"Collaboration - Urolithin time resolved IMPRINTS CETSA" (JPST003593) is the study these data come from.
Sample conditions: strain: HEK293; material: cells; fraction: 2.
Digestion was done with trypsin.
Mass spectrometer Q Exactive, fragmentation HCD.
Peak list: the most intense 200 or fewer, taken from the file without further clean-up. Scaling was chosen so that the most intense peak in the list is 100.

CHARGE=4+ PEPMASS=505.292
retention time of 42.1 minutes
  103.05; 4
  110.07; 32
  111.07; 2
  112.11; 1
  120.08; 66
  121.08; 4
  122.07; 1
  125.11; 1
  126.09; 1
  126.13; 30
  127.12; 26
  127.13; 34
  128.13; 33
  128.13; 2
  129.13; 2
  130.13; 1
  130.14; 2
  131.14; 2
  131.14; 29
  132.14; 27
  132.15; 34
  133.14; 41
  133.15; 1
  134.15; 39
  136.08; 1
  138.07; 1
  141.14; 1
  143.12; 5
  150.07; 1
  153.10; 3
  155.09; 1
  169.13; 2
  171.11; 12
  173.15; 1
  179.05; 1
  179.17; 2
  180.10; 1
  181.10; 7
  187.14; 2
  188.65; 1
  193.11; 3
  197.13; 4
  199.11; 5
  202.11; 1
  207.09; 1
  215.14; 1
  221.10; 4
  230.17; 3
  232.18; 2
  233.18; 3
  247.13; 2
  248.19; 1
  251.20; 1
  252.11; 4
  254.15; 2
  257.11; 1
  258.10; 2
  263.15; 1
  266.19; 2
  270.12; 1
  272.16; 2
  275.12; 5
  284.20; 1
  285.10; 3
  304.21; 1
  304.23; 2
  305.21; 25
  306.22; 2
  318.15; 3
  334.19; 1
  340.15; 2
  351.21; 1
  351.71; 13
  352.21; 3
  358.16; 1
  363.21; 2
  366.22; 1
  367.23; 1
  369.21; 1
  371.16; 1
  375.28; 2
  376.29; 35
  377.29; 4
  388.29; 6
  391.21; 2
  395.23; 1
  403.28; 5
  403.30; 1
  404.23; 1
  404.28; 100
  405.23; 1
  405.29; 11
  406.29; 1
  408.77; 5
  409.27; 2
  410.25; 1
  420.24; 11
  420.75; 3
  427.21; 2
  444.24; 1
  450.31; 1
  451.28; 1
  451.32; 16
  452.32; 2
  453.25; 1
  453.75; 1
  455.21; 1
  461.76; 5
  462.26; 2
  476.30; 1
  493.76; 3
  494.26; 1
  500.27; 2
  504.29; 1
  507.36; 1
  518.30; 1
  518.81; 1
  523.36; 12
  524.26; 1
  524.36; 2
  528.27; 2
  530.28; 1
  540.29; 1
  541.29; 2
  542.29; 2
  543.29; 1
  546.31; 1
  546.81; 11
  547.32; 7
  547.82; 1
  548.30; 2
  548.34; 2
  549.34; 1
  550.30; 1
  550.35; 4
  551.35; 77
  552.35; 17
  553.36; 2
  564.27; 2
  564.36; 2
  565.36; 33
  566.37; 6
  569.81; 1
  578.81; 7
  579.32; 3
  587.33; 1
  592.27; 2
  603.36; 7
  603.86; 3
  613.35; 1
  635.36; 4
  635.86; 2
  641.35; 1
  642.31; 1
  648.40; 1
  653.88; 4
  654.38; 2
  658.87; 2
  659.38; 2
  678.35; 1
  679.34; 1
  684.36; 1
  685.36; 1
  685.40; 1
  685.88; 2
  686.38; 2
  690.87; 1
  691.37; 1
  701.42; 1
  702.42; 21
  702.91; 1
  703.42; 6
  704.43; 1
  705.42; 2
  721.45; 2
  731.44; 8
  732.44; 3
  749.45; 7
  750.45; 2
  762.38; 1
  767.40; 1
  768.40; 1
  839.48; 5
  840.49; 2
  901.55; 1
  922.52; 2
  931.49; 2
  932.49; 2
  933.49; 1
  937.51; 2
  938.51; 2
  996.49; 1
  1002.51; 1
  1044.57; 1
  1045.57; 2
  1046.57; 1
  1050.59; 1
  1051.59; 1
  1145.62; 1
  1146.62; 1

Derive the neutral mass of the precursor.
Multiplying (m/z − 1.00728) by 4 gives a neutral mass of 2017.139 Da.

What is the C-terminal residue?
Residue: lysine (K).

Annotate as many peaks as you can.
451.32: y1 +K(tmtpro)
565.36: y2 +N
702.42: y3 +H
351.71: y3++
839.48: y4 +H
420.24: y4++
493.76: y5++ +M(ox)
550.30: y6++ +I
578.81: y7++ +G
635.36: y8++ +L
685.88: y9++ +T
404.28: b1 +(tmtpro)-V
551.35: b2 +F
648.40: b3 +P
749.45: b4 +T
658.87: b9++
548.34: y2-NH3
685.40: y3-NH3
922.52: y5-CH4SO
461.76: y5-CH4SO++
518.30: y6-CH4SO++
546.81: y7-CH4SO++
603.36: y8-CH4SO++
653.88: y9-CH4SO++
731.44: b4-H2O
901.55: b6-H2O
376.29: a1
523.36: a2
721.45: a4
143.12: internal LG-CO
171.11: internal LG
181.10: internal PT-H2O
187.14: internal TL-CO
197.13: internal TL-H2O
199.11: internal PT
215.14: internal TL
247.13: internal HH-CO
252.11: internal HN
254.15: internal TLG-H2O
257.11: internal M(ox)H-CO
272.16: internal TLG
275.12: internal HH
284.20: internal LGI
285.10: internal M(ox)H
318.15: internal GIM(ox)
369.21: internal PTLG
455.21: internal GIM(ox)H
110.07: immonium H
120.08: immonium F
305.21: tag ion
126.13: reporter ion
127.12: reporter ion
127.13: reporter ion
128.13: reporter ion
128.13: reporter ion
129.13: reporter ion
130.13: reporter ion
130.14: reporter ion
131.14: reporter ion
131.14: reporter ion
132.14: reporter ion
132.15: reporter ion
133.14: reporter ion
133.15: reporter ion
134.15: reporter ion
111.07: immonium H 13C
121.08: immonium F 13C
306.22: tag ion 13C
352.21: y3++ 13C
377.29: a1 13C
405.29: b1 13C
406.29: b1 13C2
420.75: y4++ 13C
452.32: y1 13C
462.26: y5-CH4SO++ 13C
494.26: y5++ 13C
518.81: y6-CH4SO++ 13C
524.36: a2 13C
547.32: y7-CH4SO++ 13C
547.82: y7-CH4SO++ 13C2
549.34: y2-NH3 13C
552.35: b2 13C
553.36: b2 13C2
566.37: y2 13C
579.32: y7++ 13C
603.86: y8-CH4SO++ 13C
635.86: y8++ 13C
654.38: y9-CH4SO++ 13C
659.38: b9++ 13C
686.38: y9++ 13C
703.42: y3 13C
704.43: y3 13C2
732.44: b4-H2O 13C
750.45: b4 13C
840.49: y4 13C

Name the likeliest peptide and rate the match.
(tmtpro)-VFPTLGIM(ox)HHNK(tmtpro)
Confidence: 99%
Other candidates: n/a

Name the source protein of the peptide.
Elongation factor 1-gamma (EEF1G, P26641), residues 114 to 125.